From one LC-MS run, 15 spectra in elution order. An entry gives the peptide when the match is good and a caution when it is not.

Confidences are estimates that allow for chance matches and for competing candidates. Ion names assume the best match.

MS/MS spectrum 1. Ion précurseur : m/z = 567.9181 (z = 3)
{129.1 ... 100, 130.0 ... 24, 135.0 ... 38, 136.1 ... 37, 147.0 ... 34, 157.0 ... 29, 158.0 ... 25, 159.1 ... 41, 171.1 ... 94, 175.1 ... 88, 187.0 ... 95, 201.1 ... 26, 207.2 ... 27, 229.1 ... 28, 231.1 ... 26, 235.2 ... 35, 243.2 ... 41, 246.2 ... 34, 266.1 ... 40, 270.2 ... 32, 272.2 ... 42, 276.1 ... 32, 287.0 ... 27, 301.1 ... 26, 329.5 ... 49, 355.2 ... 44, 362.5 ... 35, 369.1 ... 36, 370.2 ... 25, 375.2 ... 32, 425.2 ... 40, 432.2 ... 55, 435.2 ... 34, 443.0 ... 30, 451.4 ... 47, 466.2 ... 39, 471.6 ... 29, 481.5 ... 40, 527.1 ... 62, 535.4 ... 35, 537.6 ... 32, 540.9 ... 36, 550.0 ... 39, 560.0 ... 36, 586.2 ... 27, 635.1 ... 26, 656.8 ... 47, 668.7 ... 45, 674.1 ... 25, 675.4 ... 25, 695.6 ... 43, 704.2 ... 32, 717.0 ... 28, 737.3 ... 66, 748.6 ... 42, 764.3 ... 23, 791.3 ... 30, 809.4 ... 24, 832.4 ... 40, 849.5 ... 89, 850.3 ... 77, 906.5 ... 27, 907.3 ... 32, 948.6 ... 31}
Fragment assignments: no ion series assigned
Putative peptide: not identified
Neutral mass: 1700.732 Da

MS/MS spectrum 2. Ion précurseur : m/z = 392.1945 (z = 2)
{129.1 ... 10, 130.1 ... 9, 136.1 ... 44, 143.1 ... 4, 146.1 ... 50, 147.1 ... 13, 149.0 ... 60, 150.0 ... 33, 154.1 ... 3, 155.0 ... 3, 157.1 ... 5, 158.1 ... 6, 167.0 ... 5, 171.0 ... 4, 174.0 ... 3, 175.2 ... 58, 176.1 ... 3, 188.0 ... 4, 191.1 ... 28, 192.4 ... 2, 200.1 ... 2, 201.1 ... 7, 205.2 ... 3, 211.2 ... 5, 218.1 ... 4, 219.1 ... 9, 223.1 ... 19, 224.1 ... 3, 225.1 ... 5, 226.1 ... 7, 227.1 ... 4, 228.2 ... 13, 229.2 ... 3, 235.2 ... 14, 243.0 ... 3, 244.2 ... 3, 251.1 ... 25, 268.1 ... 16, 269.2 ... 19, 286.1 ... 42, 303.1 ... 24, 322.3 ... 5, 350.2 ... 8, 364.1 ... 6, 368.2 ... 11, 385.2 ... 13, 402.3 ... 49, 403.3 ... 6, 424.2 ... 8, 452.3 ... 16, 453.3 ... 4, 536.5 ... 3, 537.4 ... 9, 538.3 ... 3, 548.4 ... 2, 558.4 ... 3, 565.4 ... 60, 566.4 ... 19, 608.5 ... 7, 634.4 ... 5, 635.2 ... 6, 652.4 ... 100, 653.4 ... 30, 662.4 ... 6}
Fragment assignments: no ion series assigned
Putative peptide: not identified
Neutral mass: 782.374 Da

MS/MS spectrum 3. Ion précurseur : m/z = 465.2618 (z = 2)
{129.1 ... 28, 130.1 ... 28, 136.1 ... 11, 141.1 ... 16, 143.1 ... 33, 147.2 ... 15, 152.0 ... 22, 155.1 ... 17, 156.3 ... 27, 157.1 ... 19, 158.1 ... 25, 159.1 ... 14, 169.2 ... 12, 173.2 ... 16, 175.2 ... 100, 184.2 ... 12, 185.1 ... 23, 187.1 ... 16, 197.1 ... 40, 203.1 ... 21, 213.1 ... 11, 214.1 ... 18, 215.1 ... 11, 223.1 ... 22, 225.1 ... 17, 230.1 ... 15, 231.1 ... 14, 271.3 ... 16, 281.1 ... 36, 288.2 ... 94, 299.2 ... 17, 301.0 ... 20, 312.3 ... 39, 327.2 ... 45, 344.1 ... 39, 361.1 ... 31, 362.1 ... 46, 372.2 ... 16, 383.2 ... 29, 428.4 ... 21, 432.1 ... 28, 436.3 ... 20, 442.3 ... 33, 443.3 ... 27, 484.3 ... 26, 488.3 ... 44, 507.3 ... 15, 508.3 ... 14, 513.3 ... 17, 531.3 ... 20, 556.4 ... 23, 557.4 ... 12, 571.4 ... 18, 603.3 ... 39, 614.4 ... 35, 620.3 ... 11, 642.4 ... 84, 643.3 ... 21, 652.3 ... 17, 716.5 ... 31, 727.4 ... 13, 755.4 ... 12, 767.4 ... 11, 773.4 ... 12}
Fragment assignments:
y1 175.2
y4 488.3
b2-NH3 197.1
b3-NH3 312.3
b4 442.3
y6 716.5
a1 129.1
b2 214.1
y3-NH3 372.2
y7 773.4
b7 755.4
Putative peptide: RGDLVDVR, 0.65; or other, 0.35
Neutral mass: 928.509 Da

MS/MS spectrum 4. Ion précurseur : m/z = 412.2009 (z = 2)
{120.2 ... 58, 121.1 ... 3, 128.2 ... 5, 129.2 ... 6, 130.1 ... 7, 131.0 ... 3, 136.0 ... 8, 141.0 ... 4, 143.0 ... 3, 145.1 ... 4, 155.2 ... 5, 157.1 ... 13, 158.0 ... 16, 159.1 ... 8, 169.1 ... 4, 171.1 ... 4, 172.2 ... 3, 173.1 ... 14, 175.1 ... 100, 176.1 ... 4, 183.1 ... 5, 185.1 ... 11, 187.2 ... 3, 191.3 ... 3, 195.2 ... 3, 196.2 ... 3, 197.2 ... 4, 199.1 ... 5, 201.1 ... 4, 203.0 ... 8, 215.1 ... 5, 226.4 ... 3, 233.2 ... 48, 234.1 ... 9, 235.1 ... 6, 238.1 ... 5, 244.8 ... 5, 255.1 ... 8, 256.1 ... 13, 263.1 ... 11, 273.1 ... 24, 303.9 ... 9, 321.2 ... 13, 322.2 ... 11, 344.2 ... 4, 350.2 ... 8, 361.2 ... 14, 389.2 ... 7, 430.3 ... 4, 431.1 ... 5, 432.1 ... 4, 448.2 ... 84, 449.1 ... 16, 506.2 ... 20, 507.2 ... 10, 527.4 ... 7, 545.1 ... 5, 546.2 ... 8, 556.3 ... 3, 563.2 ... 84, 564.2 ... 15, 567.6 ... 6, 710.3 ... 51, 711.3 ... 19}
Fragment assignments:
y1 175.1
y5 563.2
y4 448.2
imm. F 120.2
y6 710.3
a2 233.2
y2-NH3 or y5-H2O^2 273.1
a5 506.2
y6 M+1 711.3
y1-NH3 158.0
y4 M+1 449.1
y5 M+1 564.2
y3 361.2
y1-H2O 157.1
y5-NH3 546.2
y5-H2O 545.1
y4-NH3 431.1
y3-NH3 344.2
y4-H2O 430.3
Putative peptide: LFDSADR, 0.90
Calculated mass: 822.3872 Da; Mass error: +0.1 ppm; Intensity explained: 68%; Bonds covered: 5 of 6; Neutral mass: 822.387 Da; Order taken from the database: A5-D6

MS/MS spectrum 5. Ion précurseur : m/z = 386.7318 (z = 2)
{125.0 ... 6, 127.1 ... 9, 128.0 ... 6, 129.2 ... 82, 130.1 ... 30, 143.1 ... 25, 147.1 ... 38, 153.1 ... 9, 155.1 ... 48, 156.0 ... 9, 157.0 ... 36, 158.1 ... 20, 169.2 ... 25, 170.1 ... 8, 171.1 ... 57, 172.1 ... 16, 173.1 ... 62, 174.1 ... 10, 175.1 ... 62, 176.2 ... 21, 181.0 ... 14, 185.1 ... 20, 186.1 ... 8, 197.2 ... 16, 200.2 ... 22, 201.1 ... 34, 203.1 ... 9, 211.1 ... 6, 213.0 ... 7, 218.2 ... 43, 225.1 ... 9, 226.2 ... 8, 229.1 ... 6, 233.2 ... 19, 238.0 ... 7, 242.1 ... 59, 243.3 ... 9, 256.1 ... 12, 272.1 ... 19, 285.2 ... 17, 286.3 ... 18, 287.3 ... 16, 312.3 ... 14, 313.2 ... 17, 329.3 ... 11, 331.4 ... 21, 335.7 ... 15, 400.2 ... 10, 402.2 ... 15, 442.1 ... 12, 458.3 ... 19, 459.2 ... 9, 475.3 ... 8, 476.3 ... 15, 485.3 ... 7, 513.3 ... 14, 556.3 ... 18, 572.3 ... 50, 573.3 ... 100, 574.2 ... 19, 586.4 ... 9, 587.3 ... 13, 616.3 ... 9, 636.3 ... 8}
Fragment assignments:
y1-H2O 129.2
a2 173.1
y6 572.3
y2 218.2
y1 147.1
b2 201.1
y2-H2O 200.2
y3-H2O 313.2
y4 402.2
Putative peptide: AEGLAIAK, 0.45; or AEAIGLAK, 0.15; or other, 0.40
More than one sequence is compatible with the scan.
Neutral mass: 771.449 Da

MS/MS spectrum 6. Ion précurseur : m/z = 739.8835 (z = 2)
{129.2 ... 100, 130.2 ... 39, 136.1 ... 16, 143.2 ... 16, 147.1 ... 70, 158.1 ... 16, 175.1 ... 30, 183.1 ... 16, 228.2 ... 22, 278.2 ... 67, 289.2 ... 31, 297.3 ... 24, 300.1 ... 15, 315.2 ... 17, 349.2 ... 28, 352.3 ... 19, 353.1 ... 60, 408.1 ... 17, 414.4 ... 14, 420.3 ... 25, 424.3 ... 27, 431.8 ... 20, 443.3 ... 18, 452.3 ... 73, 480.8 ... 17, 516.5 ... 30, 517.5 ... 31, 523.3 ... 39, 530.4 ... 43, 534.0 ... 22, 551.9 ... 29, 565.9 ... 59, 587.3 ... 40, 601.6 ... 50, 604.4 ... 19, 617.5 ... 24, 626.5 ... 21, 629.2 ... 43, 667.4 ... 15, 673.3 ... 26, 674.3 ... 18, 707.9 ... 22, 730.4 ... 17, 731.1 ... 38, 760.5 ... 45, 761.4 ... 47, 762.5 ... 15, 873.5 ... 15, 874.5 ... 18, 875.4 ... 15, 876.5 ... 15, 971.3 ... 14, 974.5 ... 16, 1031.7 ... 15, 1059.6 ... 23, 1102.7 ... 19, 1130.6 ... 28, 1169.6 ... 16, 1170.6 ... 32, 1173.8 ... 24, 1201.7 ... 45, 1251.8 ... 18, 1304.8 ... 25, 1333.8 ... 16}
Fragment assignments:
a3 278.2
y9^2 530.4
y11^2 587.3
precursor-H2O^2 731.1
y4 516.5
y1 175.1
b5 420.3
b13 1304.8
y11 1173.8
y9 1059.6
y6 730.4
y1-NH3 158.1
Putative peptide: APHGGESIVDLVER, 0.40; or other, 0.60
Neutral mass: 1477.752 Da

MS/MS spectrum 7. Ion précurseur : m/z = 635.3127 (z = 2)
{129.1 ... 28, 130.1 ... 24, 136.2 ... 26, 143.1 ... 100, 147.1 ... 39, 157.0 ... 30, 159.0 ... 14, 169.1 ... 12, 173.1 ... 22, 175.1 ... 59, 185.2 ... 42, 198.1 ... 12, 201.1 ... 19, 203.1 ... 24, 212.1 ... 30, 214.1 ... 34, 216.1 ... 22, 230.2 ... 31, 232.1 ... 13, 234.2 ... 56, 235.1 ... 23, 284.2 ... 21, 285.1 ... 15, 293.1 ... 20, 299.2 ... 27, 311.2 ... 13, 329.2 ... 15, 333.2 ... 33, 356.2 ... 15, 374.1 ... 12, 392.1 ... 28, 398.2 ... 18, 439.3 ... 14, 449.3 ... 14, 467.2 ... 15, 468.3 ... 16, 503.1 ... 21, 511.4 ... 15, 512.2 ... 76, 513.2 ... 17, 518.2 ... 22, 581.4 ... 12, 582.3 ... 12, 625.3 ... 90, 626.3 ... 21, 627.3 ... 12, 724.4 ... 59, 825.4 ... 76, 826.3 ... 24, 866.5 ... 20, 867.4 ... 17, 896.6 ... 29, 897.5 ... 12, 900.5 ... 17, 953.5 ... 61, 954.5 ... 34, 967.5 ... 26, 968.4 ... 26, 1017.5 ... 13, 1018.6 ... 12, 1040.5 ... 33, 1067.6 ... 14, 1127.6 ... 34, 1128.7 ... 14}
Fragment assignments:
y1 175.1
y1-H2O 157.0
a1 129.1
a2 216.1
b4 398.2
Putative peptide: RSPGDPSPATER, 0.45; or other, 0.55
Neutral mass: 1268.611 Da

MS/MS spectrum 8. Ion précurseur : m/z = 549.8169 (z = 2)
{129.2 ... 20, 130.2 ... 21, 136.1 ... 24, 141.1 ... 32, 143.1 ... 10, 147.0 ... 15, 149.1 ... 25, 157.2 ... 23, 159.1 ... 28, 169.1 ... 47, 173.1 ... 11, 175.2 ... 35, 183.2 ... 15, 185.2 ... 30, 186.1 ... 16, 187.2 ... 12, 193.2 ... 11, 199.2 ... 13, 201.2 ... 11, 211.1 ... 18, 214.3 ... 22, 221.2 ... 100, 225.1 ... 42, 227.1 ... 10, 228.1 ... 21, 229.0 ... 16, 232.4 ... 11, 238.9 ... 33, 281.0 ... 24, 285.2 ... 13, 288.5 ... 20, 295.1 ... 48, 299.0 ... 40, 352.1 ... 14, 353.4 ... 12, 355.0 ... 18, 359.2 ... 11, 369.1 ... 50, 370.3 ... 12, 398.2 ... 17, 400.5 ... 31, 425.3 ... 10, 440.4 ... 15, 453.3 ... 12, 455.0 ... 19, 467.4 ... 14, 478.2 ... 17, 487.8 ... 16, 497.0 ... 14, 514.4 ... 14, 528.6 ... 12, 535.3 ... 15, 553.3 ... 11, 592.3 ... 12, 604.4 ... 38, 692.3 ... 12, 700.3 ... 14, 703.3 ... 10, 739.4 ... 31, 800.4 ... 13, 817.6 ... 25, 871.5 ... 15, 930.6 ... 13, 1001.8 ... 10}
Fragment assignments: no ion series assigned
Putative peptide: not identified
Neutral mass: 1097.619 Da

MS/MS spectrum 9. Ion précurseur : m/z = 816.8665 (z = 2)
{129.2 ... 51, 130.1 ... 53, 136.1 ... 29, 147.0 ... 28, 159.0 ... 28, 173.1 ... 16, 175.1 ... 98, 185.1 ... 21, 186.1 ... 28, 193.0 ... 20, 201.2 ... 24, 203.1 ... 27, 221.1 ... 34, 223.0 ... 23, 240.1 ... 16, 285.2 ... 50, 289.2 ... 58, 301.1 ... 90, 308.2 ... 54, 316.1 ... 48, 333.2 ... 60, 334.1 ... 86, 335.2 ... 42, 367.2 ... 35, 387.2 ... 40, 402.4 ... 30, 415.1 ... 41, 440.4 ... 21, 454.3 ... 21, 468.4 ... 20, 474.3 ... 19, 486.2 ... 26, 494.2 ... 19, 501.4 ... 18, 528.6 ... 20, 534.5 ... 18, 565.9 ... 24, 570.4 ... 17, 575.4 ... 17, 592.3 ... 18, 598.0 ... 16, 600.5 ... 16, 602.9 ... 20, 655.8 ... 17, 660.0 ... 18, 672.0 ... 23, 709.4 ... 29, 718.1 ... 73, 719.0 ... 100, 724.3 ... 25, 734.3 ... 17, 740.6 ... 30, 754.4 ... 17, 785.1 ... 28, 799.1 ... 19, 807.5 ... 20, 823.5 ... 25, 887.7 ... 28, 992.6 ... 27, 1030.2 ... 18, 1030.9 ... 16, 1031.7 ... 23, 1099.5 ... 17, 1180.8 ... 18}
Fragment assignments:
y1 175.1
imm. Y 136.1
Putative peptide: NINFTNIC[Carbamidomethyl]YTGC[Carbamidomethyl]R, 0.30; or other, 0.70
Neutral mass: 1631.718 Da

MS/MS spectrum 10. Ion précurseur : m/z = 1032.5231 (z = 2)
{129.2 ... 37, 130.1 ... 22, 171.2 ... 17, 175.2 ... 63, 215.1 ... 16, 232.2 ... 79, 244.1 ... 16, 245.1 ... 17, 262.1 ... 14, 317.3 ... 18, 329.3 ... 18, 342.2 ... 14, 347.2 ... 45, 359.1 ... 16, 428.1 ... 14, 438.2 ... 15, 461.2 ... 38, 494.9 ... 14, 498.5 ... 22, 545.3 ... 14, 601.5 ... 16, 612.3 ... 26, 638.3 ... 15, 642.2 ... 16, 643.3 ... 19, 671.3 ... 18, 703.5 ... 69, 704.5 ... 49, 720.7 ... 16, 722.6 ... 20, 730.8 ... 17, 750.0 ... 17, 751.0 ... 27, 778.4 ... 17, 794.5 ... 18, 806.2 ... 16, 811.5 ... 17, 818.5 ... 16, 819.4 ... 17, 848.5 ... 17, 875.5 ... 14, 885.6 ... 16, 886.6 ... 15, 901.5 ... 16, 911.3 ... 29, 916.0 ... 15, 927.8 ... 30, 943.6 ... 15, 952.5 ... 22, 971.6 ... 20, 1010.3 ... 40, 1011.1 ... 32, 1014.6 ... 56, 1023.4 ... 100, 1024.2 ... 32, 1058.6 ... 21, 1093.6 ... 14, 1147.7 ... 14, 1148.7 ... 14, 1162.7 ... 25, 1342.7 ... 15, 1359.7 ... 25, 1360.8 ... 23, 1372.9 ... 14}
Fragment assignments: no ion series assigned
Putative peptide: not identified
Neutral mass: 2063.032 Da

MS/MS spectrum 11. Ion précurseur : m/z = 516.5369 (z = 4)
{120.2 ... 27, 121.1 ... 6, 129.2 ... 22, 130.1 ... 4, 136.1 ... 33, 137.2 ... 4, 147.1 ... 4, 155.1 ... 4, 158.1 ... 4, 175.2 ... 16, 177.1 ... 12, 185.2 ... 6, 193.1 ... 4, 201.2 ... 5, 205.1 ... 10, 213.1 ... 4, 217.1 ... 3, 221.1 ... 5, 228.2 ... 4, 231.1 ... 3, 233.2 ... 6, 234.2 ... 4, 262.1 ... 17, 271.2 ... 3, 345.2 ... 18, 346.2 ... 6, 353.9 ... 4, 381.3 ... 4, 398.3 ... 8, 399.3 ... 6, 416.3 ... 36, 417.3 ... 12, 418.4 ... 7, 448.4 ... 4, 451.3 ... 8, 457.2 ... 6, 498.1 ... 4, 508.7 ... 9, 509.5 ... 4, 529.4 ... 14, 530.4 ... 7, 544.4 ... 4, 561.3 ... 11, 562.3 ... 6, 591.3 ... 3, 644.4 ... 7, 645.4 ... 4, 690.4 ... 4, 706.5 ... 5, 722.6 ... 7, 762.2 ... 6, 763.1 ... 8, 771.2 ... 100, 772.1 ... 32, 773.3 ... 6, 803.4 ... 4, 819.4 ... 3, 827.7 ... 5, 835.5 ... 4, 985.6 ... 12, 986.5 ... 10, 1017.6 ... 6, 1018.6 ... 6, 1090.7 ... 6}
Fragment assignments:
y14^2 771.2
imm. Y 136.1
imm. F 120.2
b3 262.1
y1 175.2
a2 177.1
b2 205.1
y14-H2O^3 or y14-NH3^3 508.7
y3 451.3
y13^2 722.6
y15^2 827.7
y1-NH3 158.1
y7 835.5
y2-NH3 271.2
Putative peptide: FGGFIPGIRPGKPTADYLR with an M+1 precursor, 0.90
Calculated mass: 2061.1160 Da; Intensity explained: 41%; Bonds covered: 8 of 18; Neutral mass: 2062.118 Da (M+1 peak); Order taken from the database: F1-G2, G7-K12, P13-D16, Y17-L18

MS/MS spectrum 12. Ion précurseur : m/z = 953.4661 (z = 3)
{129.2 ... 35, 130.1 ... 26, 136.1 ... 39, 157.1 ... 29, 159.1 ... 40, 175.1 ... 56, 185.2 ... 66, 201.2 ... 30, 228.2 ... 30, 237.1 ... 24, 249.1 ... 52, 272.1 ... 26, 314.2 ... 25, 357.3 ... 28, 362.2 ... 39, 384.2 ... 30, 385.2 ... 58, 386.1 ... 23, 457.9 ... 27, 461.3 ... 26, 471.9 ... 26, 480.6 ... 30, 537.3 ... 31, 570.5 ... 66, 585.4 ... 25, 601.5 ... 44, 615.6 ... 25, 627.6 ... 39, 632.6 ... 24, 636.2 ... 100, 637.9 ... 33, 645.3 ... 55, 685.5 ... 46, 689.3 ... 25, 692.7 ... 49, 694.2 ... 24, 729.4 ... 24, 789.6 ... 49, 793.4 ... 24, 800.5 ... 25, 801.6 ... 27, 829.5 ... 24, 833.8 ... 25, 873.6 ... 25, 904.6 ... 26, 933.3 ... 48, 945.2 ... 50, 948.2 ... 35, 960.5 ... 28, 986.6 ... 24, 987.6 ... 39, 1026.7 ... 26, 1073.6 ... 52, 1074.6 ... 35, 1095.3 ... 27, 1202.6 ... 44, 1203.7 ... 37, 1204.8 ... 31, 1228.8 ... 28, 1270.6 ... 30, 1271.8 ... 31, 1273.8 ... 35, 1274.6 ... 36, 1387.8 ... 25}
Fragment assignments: no ion series assigned
Putative peptide: none found
Neutral mass: 2857.376 Da

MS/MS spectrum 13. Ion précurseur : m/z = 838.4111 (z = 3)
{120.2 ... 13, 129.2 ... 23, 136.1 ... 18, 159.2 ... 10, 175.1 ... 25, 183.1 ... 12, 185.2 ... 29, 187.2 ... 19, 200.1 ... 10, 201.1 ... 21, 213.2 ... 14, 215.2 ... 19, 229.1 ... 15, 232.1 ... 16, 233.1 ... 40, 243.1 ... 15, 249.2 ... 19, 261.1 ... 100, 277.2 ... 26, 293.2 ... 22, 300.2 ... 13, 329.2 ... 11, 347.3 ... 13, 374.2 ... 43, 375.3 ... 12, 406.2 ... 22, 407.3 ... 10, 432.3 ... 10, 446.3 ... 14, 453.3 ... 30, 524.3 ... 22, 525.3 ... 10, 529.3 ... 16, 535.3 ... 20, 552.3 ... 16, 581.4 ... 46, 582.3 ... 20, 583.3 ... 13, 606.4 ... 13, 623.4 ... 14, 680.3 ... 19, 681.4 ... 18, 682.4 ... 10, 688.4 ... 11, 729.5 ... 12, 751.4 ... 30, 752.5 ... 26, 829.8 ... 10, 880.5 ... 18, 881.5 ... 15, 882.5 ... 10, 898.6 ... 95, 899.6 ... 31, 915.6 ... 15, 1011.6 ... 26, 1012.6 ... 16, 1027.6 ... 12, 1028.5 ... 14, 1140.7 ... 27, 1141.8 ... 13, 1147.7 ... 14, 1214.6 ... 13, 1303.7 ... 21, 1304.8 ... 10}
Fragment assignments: no ion series assigned
Putative peptide: no reliable match
Neutral mass: 2512.211 Da

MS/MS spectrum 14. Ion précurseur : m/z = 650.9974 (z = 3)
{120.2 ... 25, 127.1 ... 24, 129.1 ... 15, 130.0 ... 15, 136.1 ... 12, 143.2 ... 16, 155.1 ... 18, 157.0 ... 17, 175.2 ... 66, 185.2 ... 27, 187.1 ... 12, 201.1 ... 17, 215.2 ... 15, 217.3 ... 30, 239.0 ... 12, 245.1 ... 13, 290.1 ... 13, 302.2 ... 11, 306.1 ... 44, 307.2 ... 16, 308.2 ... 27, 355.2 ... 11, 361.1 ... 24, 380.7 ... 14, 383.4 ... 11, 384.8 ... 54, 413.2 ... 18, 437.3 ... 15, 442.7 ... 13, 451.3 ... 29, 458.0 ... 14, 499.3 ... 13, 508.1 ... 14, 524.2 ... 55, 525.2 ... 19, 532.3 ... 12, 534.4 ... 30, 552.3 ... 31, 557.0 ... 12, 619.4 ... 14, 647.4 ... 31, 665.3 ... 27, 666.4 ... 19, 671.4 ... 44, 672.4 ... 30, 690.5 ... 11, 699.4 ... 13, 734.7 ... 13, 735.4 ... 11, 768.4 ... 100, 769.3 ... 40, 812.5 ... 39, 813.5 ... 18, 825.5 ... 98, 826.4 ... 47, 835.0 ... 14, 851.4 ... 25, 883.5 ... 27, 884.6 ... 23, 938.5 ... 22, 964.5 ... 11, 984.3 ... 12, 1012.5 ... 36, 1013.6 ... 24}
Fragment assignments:
y6 768.4
y7 825.5
y1 175.2
y4 524.2
y6^2 384.8
y7 M+1 826.4
y5 671.4
y6 M+1 769.3
b7 812.5
b9 1012.5
b5 552.3
b6-H2O 647.4
y9^2 534.4
b4 451.3
b8 883.5
b6 665.3
imm. F 120.2
b9 M+1 1013.6
y3 361.1
y8 938.5
y4 M+1 525.2
b7 M+1 813.5
y7^2 413.2
b2 215.2
y2 290.1
a2 187.1
imm. Y 136.1
Putative peptide: DVVHTLFAEIGPFYADR with an M+1 precursor, 0.90
Calculated mass: 1948.9683 Da; Intensity explained: 60%; Bonds covered: 14 of 16; Neutral mass: 1949.970 Da (M+1 peak); Order taken from the database: D1-V2, V3-H4

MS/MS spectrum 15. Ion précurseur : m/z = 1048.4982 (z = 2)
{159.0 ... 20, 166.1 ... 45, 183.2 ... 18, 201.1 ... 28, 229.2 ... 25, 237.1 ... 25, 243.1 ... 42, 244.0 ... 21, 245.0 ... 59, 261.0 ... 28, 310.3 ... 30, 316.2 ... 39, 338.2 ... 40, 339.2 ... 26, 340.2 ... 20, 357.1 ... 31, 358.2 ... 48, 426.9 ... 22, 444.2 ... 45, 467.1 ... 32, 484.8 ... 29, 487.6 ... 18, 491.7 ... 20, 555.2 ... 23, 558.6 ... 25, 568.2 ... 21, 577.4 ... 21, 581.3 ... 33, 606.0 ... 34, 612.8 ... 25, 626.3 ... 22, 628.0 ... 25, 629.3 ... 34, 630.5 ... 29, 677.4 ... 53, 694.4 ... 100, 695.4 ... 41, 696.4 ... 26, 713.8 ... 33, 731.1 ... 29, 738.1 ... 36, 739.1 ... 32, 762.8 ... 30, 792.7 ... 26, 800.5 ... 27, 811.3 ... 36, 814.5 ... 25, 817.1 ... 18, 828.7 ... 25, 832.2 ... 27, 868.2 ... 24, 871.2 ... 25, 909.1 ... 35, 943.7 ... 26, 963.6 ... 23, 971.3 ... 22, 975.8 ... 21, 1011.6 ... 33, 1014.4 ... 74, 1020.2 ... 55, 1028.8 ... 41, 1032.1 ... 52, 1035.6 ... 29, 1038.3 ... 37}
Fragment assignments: no ion series assigned
Putative peptide: unassigned
Neutral mass: 2094.982 Da

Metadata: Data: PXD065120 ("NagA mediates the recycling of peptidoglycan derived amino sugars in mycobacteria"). Sample organism: Mycolicibacterium smegmatis. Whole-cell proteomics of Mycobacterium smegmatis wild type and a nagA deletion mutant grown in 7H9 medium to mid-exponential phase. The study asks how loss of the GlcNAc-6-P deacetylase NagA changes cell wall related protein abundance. Sample details: material: whole cells; medium: Middlebrook 7H9; time: mid-exponential phase (OD600 0.8); genotype: wild type. Peptides were produced with trypsin as the protease. The spectra were recorded on Orbitrap Fusion. MS2 resolution: low (0.5 m/z tolerance).